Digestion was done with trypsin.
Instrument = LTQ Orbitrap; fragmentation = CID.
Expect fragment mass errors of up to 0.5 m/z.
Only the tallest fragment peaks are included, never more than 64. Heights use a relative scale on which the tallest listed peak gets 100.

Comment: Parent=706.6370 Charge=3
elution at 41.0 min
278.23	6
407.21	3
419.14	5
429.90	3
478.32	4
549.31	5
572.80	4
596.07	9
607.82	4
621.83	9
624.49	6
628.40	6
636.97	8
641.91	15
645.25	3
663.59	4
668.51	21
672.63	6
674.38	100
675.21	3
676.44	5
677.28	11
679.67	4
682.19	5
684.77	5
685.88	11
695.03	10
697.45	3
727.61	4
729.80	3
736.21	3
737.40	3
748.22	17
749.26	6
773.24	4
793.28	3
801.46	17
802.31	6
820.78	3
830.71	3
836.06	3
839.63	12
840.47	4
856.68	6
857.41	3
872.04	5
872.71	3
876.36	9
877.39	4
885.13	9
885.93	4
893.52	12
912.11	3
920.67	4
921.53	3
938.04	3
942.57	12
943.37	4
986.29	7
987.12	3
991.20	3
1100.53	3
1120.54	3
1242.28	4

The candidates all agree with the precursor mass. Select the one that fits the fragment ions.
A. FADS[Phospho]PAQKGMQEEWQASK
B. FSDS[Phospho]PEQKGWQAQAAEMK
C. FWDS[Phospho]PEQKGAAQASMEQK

B, FSDS[Phospho]PEQKGWQAQAAEMK.

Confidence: 99%
Labelled peaks: 278.23 -> y2+, 407.21 -> y3+, 419.14 -> b4-H3PO4+, 478.32 -> y4+, 549.31 -> y5+, 572.80 -> b10-H3PO4++, 596.07 -> b5-H2O+ or y16-H3PO4+++, 621.83 -> b10++, 624.49 -> y11++, 636.97 -> b11-H3PO4++, 645.25 -> b6-H3PO4+, 674.38 -> parent-H3PO4+++, 677.28 -> y6+, 685.88 -> b11++, 736.21 -> b13-H3PO4++, 748.22 -> y7+, 749.26 -> y7+ iso1, 773.24 -> b7-H3PO4+, 801.46 -> y14++, 820.78 -> b14++, 836.06 -> y15-H3PO4++, 872.04 -> b16-H3PO4++, 876.36 -> y8+, 877.39 -> y8+ iso1, 885.13 -> y15++, 893.52 -> y16-H3PO4++, 942.57 -> y16++